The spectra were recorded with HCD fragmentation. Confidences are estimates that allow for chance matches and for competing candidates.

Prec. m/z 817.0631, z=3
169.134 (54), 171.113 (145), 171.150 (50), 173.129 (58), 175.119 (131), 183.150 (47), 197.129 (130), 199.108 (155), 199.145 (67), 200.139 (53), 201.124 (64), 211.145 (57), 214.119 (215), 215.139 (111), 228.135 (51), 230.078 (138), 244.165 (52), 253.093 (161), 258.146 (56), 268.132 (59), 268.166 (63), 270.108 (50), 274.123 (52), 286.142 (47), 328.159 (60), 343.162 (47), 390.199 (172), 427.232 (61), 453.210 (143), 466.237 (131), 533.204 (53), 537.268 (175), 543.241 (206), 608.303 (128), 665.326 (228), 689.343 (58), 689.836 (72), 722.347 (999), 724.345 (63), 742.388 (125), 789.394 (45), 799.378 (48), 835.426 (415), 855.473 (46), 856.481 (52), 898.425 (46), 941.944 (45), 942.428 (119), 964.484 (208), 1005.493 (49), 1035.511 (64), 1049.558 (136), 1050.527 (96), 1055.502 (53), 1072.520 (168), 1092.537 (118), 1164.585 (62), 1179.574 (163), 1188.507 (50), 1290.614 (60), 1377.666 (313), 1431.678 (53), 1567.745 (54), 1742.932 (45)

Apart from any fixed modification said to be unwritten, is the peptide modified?
Yes. What should be reported: carbamidomethylation on C3.

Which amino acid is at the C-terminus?
Lysine, symbol K.

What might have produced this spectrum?
SDC(+57.02)GIVNVNIPTSGAEIGGAFGGEK, probability 99%

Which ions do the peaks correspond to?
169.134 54 n/a
171.113 145 int(GI)
171.150 50 n/a
173.129 58 n/a
175.119 131 n/a
183.150 47 int(IP-CO)
197.129 130 n/a
199.108 155 int(PT)
199.145 67 n/a
200.139 53 int(NI-CO)
201.124 64 n/a
211.145 57 int(IP)
214.119 215 int(VN)
215.139 111 n/a
228.135 51 int(NI)
230.078 138 n/a
244.165 52 n/a
253.093 161 n/a
258.146 56 y2-H2O
268.132 59 int(PTS-H2O)
268.166 63 n/a
270.108 50 n/a
274.123 52 n/a
286.142 47 int(PTS)
328.159 60 n/a
343.162 47 int(PTSG)
390.199 172 y4
427.232 61 int(VNVN)
453.210 143 n/a
466.237 131 n/a
533.204 53 b5
537.268 175 y5
543.241 206 int(PTSGAE)
608.303 128 y6
665.326 228 y7
689.343 58 y15^2+
689.836 72 n/a
722.347 999 y8
724.345 63 n/a
742.388 125 n/a
789.394 45 n/a
799.378 48 n/a
835.426 415 y9
855.473 46 n/a
856.481 52 n/a
898.425 46 n/a
941.944 45 n/a
942.428 119 n/a
964.484 208 y10
1005.493 49 n/a
1035.511 64 y11
1049.558 136 n/a
1050.527 96 n/a
1055.502 53 n/a
1072.520 168 b10
1092.537 118 y12
1164.585 62 n/a
1179.574 163 y13
1188.507 50 n/a
1290.614 60 n/a
1377.666 313 y15
1431.678 53 n/a
1567.745 54 n/a
1742.932 45 n/a